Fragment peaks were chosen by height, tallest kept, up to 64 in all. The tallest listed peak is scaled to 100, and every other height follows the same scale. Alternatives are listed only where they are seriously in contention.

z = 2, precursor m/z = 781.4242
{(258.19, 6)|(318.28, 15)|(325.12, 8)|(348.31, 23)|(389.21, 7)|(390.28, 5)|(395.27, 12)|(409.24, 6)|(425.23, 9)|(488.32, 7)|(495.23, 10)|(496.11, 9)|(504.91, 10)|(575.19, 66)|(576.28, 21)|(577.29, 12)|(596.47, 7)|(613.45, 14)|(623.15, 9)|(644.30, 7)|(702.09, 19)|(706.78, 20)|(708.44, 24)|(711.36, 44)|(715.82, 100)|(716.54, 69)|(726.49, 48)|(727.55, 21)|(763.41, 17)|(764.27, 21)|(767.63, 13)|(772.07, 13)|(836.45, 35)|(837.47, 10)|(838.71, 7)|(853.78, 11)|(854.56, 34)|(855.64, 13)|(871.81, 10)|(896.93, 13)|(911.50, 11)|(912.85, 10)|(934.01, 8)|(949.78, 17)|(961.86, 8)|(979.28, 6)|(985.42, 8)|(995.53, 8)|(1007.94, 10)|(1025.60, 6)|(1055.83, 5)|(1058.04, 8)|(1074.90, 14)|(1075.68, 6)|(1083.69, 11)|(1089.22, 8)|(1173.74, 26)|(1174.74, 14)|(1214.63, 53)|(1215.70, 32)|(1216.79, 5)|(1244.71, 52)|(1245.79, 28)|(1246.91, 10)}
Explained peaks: 318.28 y(2), 389.21 y(3), 488.32 y(4), 708.44 y(6), 836.45 y(7), 1214.63 y(11), 348.31 b(3), 613.45 b(6), 726.49 b(7), 854.56 b(8), 911.50 b(9), 1173.74 b(11), 1244.71 b(12), 596.47 b(6)-NH3, 727.55 b(7) 13C, 837.47 y(7) 13C, 855.64 b(8) 13C, 1174.74 b(11) 13C, 1215.70 y(11) 13C, 1245.79 b(12) 13C
ID: FLSPPALQGYVAWL (99%)
Mods: none
Calculated monoisotopic mass: 1560.8341 Da
Precursor error: -0.1 ppm
Backbone bonds with an ion: 8 of 13
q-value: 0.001
Taxon: Homo sapiens
Precursor neutral mass: 1560.834 Da
Termini: one end was not made by the enzyme

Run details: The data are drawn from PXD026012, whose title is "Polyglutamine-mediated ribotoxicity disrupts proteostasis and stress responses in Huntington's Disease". Organisms in this study: Homo sapiens and Mus musculus. The sample: method: CID, ion trap MS/MS peak list (MaxQuant). Digestion was done with trypsin. Fragment masses are of low resolution, good to about 0.5 m/z.